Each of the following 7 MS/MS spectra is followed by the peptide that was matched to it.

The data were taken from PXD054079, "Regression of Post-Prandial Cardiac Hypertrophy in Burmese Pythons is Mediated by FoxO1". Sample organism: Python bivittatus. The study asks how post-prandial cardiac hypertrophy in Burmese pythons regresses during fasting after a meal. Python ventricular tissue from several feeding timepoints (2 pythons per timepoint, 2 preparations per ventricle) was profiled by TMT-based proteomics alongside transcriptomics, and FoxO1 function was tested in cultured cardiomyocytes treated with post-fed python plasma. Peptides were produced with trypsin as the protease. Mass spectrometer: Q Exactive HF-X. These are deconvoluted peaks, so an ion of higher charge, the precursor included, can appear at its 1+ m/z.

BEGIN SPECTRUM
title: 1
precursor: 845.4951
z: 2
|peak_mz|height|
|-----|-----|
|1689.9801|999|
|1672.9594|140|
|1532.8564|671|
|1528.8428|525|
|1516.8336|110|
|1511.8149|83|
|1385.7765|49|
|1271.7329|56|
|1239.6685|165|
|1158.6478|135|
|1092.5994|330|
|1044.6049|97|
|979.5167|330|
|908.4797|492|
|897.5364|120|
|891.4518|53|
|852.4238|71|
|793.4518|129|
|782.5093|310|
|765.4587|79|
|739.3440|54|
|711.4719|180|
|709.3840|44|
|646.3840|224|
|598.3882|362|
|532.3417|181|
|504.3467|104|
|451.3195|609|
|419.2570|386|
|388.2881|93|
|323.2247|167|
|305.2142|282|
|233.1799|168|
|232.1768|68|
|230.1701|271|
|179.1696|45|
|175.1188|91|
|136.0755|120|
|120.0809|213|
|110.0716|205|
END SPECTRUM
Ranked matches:
1. [TMTpro]-NINFDALFK[TMTpro], 0.99
Precursor error: +0.6 ppm | Cleavages seen: 8 of 8 | Precursor neutral mass: 1688.976 Da
Peak annotations: imm(F) = 120.0809 | tag ion = 305.2142 | b1 = 419.2570 | y1 = 451.3195 | a2 = 504.3467 | b2 = 532.3417 | y2 = 598.3882 | b3 = 646.3840 | y3 = 711.4719 | a4 = 765.4587 | y4 = 782.5093 | b4 = 793.4518 | b5-NH3 = 891.4518 | y5 = 897.5364 | b5 = 908.4797 | b6 = 979.5167 | y6 = 1044.6049 | b7 = 1092.5994 | y7 = 1158.6478 | b8 = 1239.6685 | y8 = 1271.7329 | precursor = 1689.9801

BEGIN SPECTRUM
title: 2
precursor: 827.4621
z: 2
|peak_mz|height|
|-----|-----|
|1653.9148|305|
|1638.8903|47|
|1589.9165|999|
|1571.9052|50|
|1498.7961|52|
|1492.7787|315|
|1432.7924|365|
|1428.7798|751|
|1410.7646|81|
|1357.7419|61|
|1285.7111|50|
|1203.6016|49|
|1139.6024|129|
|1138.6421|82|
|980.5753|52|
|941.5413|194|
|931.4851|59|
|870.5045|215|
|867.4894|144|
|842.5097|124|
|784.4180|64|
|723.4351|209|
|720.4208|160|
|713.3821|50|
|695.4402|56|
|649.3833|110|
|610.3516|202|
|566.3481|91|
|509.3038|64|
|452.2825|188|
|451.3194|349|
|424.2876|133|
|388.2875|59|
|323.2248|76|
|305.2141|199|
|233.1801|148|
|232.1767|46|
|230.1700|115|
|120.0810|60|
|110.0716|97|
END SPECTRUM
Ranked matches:
1. [TMTpro]-FGTLFAM[Oxidation]DK[TMTpro], 0.99
Precursor error: +0.2 ppm | Cleavages seen: 8 of 8 | Precursor neutral mass: 1652.910 Da
Peak annotations: imm(F) = 120.0810 | tag ion = 305.2141 | a1 = 424.2876 | y1 = 451.3194 | b1 = 452.2825 | b2 = 509.3038 | y2 = 566.3481 | b3 = 610.3516 | y3-CH4SO = 649.3833 | a4 = 695.4402 | y3 = 713.3821 | y4-CH4SO = 720.4208 | b4 = 723.4351 | y4 = 784.4180 | a5 = 842.5097 | y5-CH4SO = 867.4894 | b5 = 870.5045 | y5 = 931.4851 | b6 = 941.5413 | y6-CH4SO = 980.5753 | y8-CH4SO = 1138.6421 | b8-CH4SO = 1139.6024 | b8 = 1203.6016 | precursor = 1653.9148

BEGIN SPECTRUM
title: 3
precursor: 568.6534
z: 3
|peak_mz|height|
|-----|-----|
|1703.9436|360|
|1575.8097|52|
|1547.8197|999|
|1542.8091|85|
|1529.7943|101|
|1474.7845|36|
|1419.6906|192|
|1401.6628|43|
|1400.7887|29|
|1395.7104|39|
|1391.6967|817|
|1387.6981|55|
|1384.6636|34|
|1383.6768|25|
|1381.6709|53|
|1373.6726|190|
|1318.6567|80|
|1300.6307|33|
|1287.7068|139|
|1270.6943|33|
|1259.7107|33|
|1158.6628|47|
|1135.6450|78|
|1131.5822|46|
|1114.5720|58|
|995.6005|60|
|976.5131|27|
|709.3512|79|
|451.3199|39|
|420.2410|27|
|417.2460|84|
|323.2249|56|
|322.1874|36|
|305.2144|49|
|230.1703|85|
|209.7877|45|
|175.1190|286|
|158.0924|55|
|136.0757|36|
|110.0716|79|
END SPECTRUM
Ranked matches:
1. [TMTpro]-EK[TMTpro]EYEIER, 0.99
Precursor error: -0.2 ppm | Cleavages seen: 6 of 7 | Precursor neutral mass: 1702.938 Da
Peak annotations: imm(Y) = 136.0757 | y1-NH3 = 158.0924 | y1 = 175.1190 | tag ion = 305.2144 | y3 = 417.2460 | y5 = 709.3512 | b3 = 995.6005 | b4 = 1158.6628 | a5 = 1259.7107 | y7 = 1270.6943 | b5 = 1287.7068 | b6 = 1400.7887 | precursor = 1703.9436

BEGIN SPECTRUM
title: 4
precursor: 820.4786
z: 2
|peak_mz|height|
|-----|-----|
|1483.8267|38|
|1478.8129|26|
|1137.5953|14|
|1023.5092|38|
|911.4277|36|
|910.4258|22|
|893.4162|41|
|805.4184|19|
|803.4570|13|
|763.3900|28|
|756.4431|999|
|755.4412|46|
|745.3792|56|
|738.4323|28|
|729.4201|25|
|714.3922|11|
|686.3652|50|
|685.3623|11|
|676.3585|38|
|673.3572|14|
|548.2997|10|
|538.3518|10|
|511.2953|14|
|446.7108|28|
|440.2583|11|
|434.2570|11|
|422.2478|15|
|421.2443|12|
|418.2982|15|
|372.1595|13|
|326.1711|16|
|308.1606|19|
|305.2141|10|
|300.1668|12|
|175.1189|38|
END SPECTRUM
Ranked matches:
1. [TMTpro]-LQQEVAESK[TMTpro], 0.90
Precursor error: -0.7 ppm | Cleavages seen: 4 of 8 | Precursor neutral mass: 1638.943 Da
Peak annotations: tag ion = 305.2141 | b1 = 418.2982 | y2 = 538.3518 | y4 = 738.4323 | b4 = 803.4570

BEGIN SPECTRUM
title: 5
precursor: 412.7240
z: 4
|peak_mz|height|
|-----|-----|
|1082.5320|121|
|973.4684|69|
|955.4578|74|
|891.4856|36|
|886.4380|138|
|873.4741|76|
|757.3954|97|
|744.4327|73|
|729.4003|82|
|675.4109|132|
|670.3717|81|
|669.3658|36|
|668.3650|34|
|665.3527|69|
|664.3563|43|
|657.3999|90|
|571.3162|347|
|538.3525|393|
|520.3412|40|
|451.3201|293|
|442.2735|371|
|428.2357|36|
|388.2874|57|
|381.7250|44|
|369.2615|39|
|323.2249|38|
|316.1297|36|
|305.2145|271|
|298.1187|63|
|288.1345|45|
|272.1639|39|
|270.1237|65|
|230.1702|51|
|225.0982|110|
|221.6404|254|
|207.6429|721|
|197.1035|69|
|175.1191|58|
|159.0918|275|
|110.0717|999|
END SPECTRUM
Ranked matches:
1. [TMTpro]-HEWESHSK[TMTpro], 0.99
Precursor error: +0.4 ppm | Cleavages seen: 7 of 7 | Precursor neutral mass: 1646.867 Da
Peak annotations: imm(H) = 110.0717 | imm(W) = 159.0918 | int SH-CO = 197.1035 | b1++ = 221.6404 | int SH = 225.0982 | int EW-CO = 288.1345 | int EW-H2O = 298.1187 | tag ion = 305.2145 | int EW = 316.1297 | y4++ = 381.7250 | b1 = 442.2735 | y1 = 451.3201 | y2-H2O = 520.3412 | y2 = 538.3525 | b2 = 571.3162 | y3-H2O = 657.3999 | y3 = 675.4109 | a3 = 729.4003 | y4-H2O = 744.4327 | b3 = 757.3954 | y5-H2O = 873.4741 | b4 = 886.4380 | y5 = 891.4856 | b5-H2O = 955.4578 | b5 = 973.4684

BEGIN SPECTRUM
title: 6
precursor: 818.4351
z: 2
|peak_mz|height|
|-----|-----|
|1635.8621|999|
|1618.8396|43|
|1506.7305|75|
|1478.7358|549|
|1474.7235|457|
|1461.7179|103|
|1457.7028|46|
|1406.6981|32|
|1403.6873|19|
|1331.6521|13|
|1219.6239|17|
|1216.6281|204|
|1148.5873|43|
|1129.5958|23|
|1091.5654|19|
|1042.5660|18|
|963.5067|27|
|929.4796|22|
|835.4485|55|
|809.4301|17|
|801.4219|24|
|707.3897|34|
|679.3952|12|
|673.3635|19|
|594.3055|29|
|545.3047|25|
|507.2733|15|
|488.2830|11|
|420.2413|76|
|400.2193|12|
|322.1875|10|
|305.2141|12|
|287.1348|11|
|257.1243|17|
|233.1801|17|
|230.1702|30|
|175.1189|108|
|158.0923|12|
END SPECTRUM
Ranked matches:
1. [TMTpro]-DSSLQQQGALER, 0.99
Precursor error: +0.5 ppm | Cleavages seen: 10 of 11 | Precursor neutral mass: 1634.856 Da
Peak annotations: y1-NH3 = 158.0923 | y1 = 175.1189 | int QGA = 257.1243 | y2-NH3 = 287.1348 | tag ion = 305.2141 | y3-NH3 = 400.2193 | b1 = 420.2413 | y4 = 488.2830 | b2 = 507.2733 | y5 = 545.3047 | b3 = 594.3055 | y6 = 673.3635 | a4 = 679.3952 | b4 = 707.3897 | y7 = 801.4219 | precursor-H2O++ = 809.4301 | b5 = 835.4485 | y8 = 929.4796 | b6 = 963.5067 | y9 = 1042.5660 | b7 = 1091.5654 | y10 = 1129.5958 | b8 = 1148.5873 | y11 = 1216.6281 | b9 = 1219.6239 | precursor = 1635.8621

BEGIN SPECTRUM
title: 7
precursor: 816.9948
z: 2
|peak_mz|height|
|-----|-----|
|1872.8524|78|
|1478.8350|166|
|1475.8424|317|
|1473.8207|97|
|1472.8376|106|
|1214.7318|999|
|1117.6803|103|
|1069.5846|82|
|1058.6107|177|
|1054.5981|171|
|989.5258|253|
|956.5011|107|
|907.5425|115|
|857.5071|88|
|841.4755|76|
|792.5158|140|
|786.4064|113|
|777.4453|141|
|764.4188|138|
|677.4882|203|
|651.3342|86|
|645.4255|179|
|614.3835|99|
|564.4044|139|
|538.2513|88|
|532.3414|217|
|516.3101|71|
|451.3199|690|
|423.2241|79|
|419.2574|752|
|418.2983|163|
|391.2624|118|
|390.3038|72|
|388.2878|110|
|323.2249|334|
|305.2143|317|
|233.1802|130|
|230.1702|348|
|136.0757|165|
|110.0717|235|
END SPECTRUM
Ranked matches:
1. [TMTpro]-NPPIDDLIK[TMTpro], 0.99
Precursor error: +0.4 ppm | Cleavages seen: 7 of 8 | Precursor neutral mass: 1631.975 Da
Peak annotations: tag ion = 305.2143 | a1 = 391.2624 | b1 = 419.2574 | int PPID = 423.2241 | y1 = 451.3199 | b2 = 516.3101 | int PPIDD = 538.2513 | y2 = 564.4044 | int PPIDDL = 651.3342 | y3 = 677.4882 | y4 = 792.5158 | b5 = 841.4755 | y5 = 907.5425 | b6 = 956.5011 | b7 = 1069.5846 | y7 = 1117.6803 | y8 = 1214.7318